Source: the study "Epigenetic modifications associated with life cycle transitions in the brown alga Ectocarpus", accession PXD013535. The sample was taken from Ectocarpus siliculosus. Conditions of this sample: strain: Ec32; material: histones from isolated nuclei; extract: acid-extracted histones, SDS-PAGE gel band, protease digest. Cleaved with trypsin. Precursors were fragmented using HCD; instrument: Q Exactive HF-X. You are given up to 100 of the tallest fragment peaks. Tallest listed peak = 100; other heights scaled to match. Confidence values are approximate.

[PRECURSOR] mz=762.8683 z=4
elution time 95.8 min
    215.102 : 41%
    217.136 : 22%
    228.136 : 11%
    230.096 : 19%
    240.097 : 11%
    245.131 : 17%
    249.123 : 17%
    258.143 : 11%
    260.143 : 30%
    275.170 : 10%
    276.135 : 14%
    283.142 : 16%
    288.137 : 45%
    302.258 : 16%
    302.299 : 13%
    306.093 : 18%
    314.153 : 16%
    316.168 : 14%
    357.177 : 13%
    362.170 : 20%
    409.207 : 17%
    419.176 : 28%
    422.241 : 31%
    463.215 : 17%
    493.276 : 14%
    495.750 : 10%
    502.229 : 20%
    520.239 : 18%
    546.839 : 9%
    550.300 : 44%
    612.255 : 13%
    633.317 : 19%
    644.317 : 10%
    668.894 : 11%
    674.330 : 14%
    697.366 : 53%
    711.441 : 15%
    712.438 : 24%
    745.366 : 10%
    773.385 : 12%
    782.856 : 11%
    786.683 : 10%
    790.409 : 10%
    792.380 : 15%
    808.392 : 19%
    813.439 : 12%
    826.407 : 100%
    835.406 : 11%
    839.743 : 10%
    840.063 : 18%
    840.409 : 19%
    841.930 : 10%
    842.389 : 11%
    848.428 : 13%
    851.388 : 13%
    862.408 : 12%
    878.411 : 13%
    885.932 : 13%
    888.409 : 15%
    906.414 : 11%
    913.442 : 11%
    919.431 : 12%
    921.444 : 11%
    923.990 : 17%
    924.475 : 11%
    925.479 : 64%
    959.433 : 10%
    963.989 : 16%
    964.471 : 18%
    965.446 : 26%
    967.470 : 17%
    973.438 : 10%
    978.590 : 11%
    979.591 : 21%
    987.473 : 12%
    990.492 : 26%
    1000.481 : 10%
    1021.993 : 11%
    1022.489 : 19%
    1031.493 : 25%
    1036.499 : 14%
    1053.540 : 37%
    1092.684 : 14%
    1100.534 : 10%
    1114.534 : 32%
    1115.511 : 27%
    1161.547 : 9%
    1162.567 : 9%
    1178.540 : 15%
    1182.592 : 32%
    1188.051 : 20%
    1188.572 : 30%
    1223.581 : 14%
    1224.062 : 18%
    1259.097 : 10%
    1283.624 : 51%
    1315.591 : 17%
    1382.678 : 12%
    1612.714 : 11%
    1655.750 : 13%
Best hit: IC[+71.0371]MLAAFGQITQHFTHWNDPSGIFDK
How sure: 40%
Fragment annotation: a2 at 260.143; b2 at 288.137; y3 at 409.207; b3 at 419.176; b6 at 674.330; y20+++ at 792.380; b14-NH3++ at 808.392; y22+++ at 839.743; y14-NH3++ at 842.389; b8 at 878.411; y15-NH3++ at 906.414; y16++ at 965.446; y17++ at 1021.993; y17++ isotope at 1022.489; y19++ at 1114.534; y10 at 1178.540; y20++ at 1188.051; y21++ at 1223.581; y22++ at 1259.097; y11 at 1315.591